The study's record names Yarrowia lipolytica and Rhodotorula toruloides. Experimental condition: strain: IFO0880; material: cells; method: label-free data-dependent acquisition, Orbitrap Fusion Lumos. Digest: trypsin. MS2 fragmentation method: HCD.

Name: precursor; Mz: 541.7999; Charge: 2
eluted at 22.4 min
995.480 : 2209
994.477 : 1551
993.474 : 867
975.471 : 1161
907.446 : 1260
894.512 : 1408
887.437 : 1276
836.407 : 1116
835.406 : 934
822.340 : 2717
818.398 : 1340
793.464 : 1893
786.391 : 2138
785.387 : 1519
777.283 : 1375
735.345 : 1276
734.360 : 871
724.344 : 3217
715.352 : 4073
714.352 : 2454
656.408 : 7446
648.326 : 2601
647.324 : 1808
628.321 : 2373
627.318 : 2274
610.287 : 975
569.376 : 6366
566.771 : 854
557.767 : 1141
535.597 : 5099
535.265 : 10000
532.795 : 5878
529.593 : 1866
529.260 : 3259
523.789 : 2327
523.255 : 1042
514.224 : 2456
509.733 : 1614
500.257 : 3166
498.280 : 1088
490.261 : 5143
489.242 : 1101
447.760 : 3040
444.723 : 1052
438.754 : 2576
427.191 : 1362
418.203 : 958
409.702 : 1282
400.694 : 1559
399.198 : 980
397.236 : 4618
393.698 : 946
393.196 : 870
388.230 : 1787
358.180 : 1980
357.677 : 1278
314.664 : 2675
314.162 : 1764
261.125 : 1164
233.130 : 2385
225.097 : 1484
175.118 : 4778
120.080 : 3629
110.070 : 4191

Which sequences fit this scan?
#1 STTHSPIIAR 99%

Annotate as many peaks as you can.
y6 at 656.408; y5 at 569.376; parent-18^2 at 532.795; y1 at 175.118; y7^2 at 397.236; Imm-H at 110.070; y8^2 at 447.760; y8-18^2 at 438.754; b5 at 514.224; y7 at 793.464; y7-18^2 at 388.230; y8 at 894.512; b4 at 427.191; y9^2 at 498.280; a4 at 399.198
Apparently also in the isolation window: RANTGFSTASHSIDR [z=3] - y4 at 490.261; b5 at 500.257; y5 at 627.318; b6 at 647.324; y6 at 714.352; b7 at 734.360; y7 at 785.387; b8 at 835.406; b10 at 993.474